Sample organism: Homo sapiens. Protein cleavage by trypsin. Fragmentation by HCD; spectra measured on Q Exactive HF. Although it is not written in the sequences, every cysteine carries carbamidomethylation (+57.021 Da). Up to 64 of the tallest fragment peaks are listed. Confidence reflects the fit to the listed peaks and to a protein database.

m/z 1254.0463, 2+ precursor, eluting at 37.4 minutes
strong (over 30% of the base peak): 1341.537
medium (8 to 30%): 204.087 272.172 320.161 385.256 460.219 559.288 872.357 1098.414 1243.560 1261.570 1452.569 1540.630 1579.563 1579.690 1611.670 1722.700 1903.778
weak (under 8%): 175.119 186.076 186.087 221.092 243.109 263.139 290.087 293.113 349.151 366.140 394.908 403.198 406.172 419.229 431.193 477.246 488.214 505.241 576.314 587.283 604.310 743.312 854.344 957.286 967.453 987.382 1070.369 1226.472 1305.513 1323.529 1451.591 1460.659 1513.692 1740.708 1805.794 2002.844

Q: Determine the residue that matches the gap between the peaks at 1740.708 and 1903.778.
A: The gap amounts to 163.070; the matching residue is tyrosine (Y) at residue mass 163.063.

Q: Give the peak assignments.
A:
175.119  y1
272.172  y2
385.256  y3
743.312  y5
872.357  y6
987.382  y7
1341.537  y10
1540.630  y12
1611.670  y13
1740.708  y14
1903.778  y15
2002.844  y16
505.241  b5
604.310  b6
967.453  b9
854.344  y6-H2O
1098.414  y8-NH3
1226.472  y9-H2O
1323.529  y10-H2O
1451.591  y11-H2O
1452.569  y11-NH3
1722.700  y14-H2O
488.214  b5-NH3
587.283  b6-NH3
477.246  a5
576.314  a6
186.087  GQ internal
221.092  GY internal
243.109  GQG internal
263.139  YV internal
293.113  YE internal
320.161  GYV internal
349.151  QGY internal
406.172  GQGY internal

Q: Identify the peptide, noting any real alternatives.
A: VGQGYVYEAAQPEQDEY[Phospho]DIPR, probability 0.99

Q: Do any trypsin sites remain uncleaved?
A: Missed cleavages: none.

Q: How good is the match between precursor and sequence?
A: The m/z calculates to 1254.0418, so the error is +3.6 ppm.